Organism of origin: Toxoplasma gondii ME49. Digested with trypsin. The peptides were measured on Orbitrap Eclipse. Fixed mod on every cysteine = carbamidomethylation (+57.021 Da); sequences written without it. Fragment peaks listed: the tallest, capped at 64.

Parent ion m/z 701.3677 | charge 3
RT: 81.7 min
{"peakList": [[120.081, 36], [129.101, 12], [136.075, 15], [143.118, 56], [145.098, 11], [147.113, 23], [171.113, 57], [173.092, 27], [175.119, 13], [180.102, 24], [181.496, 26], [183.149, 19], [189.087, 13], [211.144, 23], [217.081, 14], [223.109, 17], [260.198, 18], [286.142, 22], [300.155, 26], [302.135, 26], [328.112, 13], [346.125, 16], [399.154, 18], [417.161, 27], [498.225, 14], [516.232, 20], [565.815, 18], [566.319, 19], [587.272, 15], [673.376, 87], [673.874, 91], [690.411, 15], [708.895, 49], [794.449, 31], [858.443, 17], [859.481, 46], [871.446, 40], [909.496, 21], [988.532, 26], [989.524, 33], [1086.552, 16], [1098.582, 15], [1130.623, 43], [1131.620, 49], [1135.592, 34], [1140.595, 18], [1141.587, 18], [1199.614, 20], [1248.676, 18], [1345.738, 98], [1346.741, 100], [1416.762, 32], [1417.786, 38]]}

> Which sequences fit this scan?
* VADTEAVAPLFEGEGKDILK: 90%

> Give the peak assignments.
1346.74 = y12 isotope, 1345.74 = y12, 673.87 = y12++ isotope, 673.38 = y12++, 171.11 = b2, 143.12 = a2, 708.90 = y13++, 859.48 = y8, 120.08 = Imm-F, 1135.59 = y10, 1416.76 = y13, 417.16 = int ADTE, 300.16 = int EAV, 988.53 = y9, 302.14 = int TEA, 211.14 = int PL, 147.11 = y1, 286.14 = b3, 516.23 = b5, 183.15 = int PL-CO, 260.20 = y2, 1248.68 = y11, 346.13 = int DTE, 587.27 = b6, 217.08 = int DT, 498.23 = b5-H2O, 328.11 = int DTE-H2O, 189.09 = int DT-CO, 129.10 = y1-H2O

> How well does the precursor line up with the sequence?
The computed m/z is 701.3720; the error is therefore -6.2 ppm.

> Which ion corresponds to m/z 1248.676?
m/z 1248.676 represents y11, namely the last 11 residues (LFEGEGKDILK), charge 1+.

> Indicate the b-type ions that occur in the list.
b2, b3, b5 and b6.